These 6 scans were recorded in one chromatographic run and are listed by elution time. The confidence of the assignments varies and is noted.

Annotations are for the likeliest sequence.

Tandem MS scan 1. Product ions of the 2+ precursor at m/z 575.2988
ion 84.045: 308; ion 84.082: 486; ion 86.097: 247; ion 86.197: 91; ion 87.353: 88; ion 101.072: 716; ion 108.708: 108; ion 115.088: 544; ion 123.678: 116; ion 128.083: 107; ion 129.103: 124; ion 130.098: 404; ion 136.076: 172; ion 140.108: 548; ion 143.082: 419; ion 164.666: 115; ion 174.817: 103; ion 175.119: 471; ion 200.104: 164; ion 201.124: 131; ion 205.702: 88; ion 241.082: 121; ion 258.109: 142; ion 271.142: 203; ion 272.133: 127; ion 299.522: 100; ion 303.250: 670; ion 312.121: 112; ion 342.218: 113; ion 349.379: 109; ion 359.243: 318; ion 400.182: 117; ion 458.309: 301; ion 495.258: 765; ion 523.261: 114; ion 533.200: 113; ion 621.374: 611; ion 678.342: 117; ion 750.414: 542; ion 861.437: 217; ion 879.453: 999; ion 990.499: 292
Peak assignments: {"879.453": "y_6", "495.258": "y_7-18^2", "101.072": "immonium Q", "621.374": "y_4", "115.088": "a_2", "750.414": "y_5", "175.119": "y_1", "143.082": "b_2", "359.243": "y_2", "84.045": "immonium E-18", "458.309": "y_3", "990.499": "y_7-17", "861.437": "y_6-18", "271.142": "b_3", "136.076": "immonium Y", "200.104": "AQ internal", "258.109": "QE internal", "400.182": "b_4", "342.218": "y_2-17"}
Peptide call: AAQEEYVK[+56.0262]R, probable, 90%
Backbone bonds with an ion: 7 of 8
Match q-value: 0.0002

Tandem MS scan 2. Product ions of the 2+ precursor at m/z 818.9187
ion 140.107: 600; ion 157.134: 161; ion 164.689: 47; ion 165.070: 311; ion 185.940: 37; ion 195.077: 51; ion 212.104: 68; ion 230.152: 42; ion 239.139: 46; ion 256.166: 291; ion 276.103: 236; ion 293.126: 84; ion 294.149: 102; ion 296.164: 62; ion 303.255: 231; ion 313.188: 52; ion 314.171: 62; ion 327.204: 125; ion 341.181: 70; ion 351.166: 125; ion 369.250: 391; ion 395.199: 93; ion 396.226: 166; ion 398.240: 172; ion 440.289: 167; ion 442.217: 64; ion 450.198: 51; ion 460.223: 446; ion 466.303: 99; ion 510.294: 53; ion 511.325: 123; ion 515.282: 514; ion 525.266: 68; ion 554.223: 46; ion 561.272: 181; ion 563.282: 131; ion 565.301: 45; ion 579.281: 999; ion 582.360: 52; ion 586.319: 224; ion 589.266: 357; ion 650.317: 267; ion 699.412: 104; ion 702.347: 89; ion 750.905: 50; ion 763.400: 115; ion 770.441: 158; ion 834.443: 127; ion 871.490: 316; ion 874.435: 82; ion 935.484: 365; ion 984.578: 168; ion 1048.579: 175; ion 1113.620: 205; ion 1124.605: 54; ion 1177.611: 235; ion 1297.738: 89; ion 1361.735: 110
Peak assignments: {"579.281": "y_5", "515.282": "y_5-64", "460.223": "b_3", "935.484": "y_9", "589.266": "b_4", "871.490": "y_9-64", "256.166": "ALA internal", "650.317": "y_6", "1177.611": "y_11", "586.319": "y_6-64", "1113.620": "y_11-64", "561.272": "y_5-18", "1048.579": "y_10", "984.578": "y_10-64", "770.441": "y_8-64", "834.443": "y_8", "763.400": "y_7", "294.149": "y_2", "395.199": "y_3", "702.347": "b_5", "874.435": "b_7", "442.217": "b_3-18", "230.152": "y_2-64"}
Peptide call: MQK[+72.0211]EITALAPSTM[+15.9949]K, likely, 75%

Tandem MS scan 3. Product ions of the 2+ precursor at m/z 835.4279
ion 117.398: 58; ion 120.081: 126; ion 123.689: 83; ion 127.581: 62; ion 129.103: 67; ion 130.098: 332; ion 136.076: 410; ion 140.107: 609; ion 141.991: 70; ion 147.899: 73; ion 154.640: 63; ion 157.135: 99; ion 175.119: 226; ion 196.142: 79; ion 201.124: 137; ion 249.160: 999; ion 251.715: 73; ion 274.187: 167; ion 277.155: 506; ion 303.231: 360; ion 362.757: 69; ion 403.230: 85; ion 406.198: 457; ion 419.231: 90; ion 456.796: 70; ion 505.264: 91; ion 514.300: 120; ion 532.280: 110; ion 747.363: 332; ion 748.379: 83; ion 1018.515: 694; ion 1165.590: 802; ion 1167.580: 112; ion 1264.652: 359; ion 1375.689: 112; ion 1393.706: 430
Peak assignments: {"249.160": "a_2", "1165.590": "y_9", "1018.515": "y_8", "277.155": "b_2", "406.198": "b_3", "1393.706": "y_11", "136.076": "immonium Y", "1264.652": "y_10", "747.363": "y_6", "175.119": "y_1", "274.187": "y_2", "120.081": "immonium F", "1375.689": "y_11-18", "532.280": "y_4", "505.264": "b_4", "419.231": "FK[+56.0262]S internal", "403.230": "y_3", "748.379": "b_12^2"}
Peptide call: YIEVFK[+56.0262]SSQEEVR, probable, 90%
Backbone bonds with an ion: 9 of 12
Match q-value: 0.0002

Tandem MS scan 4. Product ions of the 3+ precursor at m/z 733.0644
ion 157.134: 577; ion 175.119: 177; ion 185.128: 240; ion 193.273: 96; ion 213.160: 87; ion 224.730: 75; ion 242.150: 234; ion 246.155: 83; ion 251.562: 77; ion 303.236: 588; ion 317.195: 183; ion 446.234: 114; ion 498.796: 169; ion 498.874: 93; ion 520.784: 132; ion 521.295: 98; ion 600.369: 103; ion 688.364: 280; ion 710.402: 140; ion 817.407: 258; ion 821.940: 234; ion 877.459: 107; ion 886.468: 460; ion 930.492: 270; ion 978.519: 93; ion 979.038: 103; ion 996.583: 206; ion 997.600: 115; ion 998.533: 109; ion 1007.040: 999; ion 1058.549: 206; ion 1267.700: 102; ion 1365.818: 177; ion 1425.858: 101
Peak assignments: {"1007.040": "y_17^2", "157.134": "a_2", "886.468": "y_15^2", "688.364": "y_6", "930.492": "y_8", "817.407": "y_7", "185.128": "b_2", "242.150": "b_3", "821.940": "y_14^2", "1058.549": "y_9", "317.195": "y_3", "175.119": "y_1", "520.784": "b_9^2", "446.234": "y_4", "998.533": "y_17-17^2", "877.459": "y_15-18^2", "1267.700": "b_11", "978.519": "y_16^2", "246.155": "y_2"}
Peptide call: ALGK[+56.0262]ESLREVQLEELEAAR, probable, 90%
Backbone bonds with an ion: 13 of 18
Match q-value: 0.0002

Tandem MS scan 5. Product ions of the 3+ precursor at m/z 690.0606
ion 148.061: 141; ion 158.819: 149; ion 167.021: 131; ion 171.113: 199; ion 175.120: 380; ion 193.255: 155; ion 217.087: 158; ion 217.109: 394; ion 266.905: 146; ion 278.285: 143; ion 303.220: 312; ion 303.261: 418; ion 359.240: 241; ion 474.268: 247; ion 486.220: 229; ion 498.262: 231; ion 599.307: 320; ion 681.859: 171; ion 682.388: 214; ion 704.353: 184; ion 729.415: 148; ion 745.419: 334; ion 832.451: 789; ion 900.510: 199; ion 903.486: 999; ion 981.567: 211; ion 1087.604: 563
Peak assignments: {"903.486": "y_8", "832.451": "y_7", "1087.604": "y_9", "175.120": "y_1", "745.419": "y_6", "599.307": "PSATEI internal", "474.268": "y_4", "359.240": "y_3", "486.220": "PSATE internal", "981.567": "b_10", "171.113": "b_2"}
Peptide call: IGVPSATEIIK[+56.0262]ASSK[+56.0262]DAIR, possible, 40%

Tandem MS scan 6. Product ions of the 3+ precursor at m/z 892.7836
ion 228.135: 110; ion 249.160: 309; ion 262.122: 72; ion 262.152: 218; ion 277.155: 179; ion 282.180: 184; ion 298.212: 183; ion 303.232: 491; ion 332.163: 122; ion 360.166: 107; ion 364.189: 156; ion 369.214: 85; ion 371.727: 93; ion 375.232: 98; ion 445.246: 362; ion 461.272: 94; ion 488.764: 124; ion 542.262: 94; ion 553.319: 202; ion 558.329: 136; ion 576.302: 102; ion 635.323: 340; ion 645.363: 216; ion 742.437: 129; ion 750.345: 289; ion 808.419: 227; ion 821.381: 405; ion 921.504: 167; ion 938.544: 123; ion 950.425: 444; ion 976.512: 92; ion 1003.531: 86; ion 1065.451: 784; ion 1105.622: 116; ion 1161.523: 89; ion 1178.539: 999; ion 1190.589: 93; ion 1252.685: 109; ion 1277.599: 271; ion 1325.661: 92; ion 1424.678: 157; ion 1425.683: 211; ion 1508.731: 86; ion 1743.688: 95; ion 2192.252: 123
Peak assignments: {"1178.539": "y_10", "1065.451": "y_9", "950.425": "y_8", "821.381": "y_7", "445.246": "PK[+56.0262]Y internal", "635.323": "y_5", "249.160": "a_2", "750.345": "y_6", "1277.599": "y_11", "808.419": "b_6", "262.152": "y_2", "645.363": "b_5", "1425.683": "y_12 M+1", "553.319": "b_8^2", "282.180": "PK[+56.0262] internal", "298.212": "IK[+56.0262] internal", "277.155": "b_2", "921.504": "b_7", "1424.678": "y_12", "364.189": "b_3", "558.329": "PK[+56.0262]YI internal", "332.163": "K[+56.0262]M[+15.9949] internal", "1105.622": "b_8", "1252.685": "b_9", "375.232": "y_3", "1161.523": "y_10-17", "369.214": "SPK[+56.0262] internal"}
Peptide call: YLSPK[+56.0262]YIK[+56.0262]M[+15.9949]FVLDEADEMLSR, probable, 85%
Backbone bonds with an ion: 16 of 20
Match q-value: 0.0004

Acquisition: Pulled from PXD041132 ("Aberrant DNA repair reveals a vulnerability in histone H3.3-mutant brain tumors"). This sample is of Homo sapiens origin. Recorded for this sample: run type: blank. Proteolysis was carried out with trypsin. MS2 spectra: HCD, acquired on Q Exactive HF.